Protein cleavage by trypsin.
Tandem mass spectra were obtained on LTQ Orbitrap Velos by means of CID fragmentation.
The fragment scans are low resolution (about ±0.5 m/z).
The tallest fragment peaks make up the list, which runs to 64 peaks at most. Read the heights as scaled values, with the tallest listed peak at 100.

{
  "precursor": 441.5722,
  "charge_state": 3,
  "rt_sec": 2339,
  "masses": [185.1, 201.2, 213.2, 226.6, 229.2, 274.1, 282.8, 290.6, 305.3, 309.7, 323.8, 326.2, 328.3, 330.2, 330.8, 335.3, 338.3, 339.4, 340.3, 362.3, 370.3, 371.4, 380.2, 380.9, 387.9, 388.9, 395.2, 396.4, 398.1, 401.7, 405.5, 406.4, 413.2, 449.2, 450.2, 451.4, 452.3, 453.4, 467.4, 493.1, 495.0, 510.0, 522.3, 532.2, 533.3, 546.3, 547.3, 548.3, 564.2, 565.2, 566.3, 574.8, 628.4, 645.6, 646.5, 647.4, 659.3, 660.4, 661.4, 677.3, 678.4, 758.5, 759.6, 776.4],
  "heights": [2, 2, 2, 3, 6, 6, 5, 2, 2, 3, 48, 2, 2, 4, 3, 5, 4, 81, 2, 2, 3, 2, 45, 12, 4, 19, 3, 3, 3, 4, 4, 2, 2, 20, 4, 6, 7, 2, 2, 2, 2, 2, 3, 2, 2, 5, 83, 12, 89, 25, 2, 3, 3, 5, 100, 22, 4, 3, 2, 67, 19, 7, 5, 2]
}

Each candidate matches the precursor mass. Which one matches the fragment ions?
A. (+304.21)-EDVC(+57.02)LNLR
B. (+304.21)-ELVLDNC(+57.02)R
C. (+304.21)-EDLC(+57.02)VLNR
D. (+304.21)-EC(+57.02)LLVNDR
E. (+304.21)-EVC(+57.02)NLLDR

Option B: (+304.21)-ELVLDNC(+57.02)R. Series b and y, matched ions: 3 for A, 11 for B, 4 for C, 1 for D and 3 for E.

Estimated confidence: 99%
Fragment matches:
y4²⁺ 282.8
b3²⁺ 323.8
y2 335.3
y5²⁺ 339.4
b4²⁺ 380.2
y6²⁺ 388.9
y3 449.2
y3 13C 450.2
y4-H2O 546.3
b2 547.3
b2 13C 548.3
y4 564.2
y4 13C 565.2
b3 646.5
b3 13C 647.4
y5 677.3
y5 13C 678.4
y6 776.4